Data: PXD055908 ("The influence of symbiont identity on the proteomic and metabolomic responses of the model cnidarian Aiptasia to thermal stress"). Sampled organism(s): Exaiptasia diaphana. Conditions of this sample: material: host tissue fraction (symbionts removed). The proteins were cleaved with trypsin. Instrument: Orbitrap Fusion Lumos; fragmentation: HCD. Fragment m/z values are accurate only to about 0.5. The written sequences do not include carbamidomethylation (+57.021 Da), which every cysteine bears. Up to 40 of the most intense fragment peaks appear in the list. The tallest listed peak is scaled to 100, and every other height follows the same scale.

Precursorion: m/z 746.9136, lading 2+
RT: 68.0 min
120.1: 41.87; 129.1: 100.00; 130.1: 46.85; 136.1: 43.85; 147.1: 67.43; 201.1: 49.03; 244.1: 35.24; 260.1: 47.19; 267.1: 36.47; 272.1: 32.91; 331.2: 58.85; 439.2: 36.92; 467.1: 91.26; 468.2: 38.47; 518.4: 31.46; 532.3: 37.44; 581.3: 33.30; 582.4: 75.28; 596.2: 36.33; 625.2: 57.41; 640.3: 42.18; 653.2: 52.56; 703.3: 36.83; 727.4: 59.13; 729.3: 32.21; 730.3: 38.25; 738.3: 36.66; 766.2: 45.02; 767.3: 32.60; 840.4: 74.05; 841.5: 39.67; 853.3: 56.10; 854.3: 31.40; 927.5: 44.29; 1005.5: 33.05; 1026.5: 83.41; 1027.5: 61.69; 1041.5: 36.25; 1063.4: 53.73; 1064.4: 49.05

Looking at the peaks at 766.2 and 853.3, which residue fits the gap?
The step is 87.1; serine (S) has residue mass 87.0 and matches it.

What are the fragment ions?
147.1 [y(1)], 201.1 [b(2)], 260.1 [y(2)], 331.2 [y(3)], 467.1 [b(4)], 468.2 [b(4) M+1], 582.4 [y(10)++], 640.3 [y(6)], 653.2 [b(5)], 727.4 [y(7)], 766.2 [b(6)], 840.4 [y(8)], 841.5 [y(8) M+1], 853.3 [b(7)], 854.3 [b(7) M+1], 1026.5 [y(9)], 1027.5 [y(9) M+1], 1063.4 [b(9)]

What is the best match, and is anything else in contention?
AEEHWLSPLVALK 0.99

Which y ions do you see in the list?
y1, y2, y3, y6, y7, y8, y9 and y10.